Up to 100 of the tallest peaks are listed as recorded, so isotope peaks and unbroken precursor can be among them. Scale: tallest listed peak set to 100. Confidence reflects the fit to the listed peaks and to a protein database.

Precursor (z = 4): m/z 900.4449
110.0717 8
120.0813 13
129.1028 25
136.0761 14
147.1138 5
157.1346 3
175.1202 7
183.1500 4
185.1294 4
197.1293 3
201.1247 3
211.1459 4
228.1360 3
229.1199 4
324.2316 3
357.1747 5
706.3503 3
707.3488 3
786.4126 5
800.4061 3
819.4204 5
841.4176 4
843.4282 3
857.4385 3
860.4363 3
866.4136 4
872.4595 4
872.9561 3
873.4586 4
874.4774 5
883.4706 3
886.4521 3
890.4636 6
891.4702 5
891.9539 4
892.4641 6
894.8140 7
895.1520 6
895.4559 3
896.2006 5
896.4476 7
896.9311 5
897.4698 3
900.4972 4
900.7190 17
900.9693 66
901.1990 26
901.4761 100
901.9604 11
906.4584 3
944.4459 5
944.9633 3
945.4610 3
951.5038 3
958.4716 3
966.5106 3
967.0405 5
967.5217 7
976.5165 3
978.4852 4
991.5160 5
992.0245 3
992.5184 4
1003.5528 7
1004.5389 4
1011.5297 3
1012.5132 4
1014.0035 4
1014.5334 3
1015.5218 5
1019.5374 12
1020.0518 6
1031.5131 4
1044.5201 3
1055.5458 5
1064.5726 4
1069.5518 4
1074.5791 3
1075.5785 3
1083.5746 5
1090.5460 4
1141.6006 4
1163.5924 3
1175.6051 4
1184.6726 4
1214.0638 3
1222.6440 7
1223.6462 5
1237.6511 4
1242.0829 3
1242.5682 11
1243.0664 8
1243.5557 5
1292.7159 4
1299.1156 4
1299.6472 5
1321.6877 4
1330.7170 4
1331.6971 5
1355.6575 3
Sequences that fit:
1. KYGDEILALLGTADDHPVLHEM(+15.99)WHMSDLFTK (fairly high)
Elemental formula: C162H244N40O49S2
Theoretical neutral mass: 3597.7272 Da
Precursor error: +6.5 ppm
Share of listed intensity explained: 20%
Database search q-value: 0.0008
Protein: Pyruvate:ferredoxin oxidoreductase (poR, Q726T1)
Position in protein: 925-955
Species: Nitratidesulfovibrio vulgaris
Order taken from the database: K1-I6, G11-L19, H20-W23, M25-T30
Fragment assignments: 129.1028: y1-H2O; 136.0761: Y immonium; 120.0813: F immonium; 110.0717: H immonium; 896.4476: b17-H2O 2+; 1003.5528: b9; 890.4636: b8; 896.9311: b17-NH3 2+; 891.4702: b8 isotope; 896.2006: parent-NH3 4+; 147.1138: y1; 819.4204: b7; 873.4586: b8-NH3; 841.4176: y7; 978.4852: y8; 872.4595: b8-H2O; 706.3503: b6; 1011.5297: b19 2+; 1242.0829: y21 2+; 707.3488: b6 isotope

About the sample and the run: Organisms in this study: Nitratidesulfovibrio vulgaris str. Hildenborough and Methanococcus maripaludis S2. Experimental condition: material: whole cells; medium: CCMA medium, anaerobic, 37 °C; time: stationary phase. Cleavage enzyme: trypsin. Peptides were fragmented with HCD and the spectra were recorded on Orbitrap Exploris 480.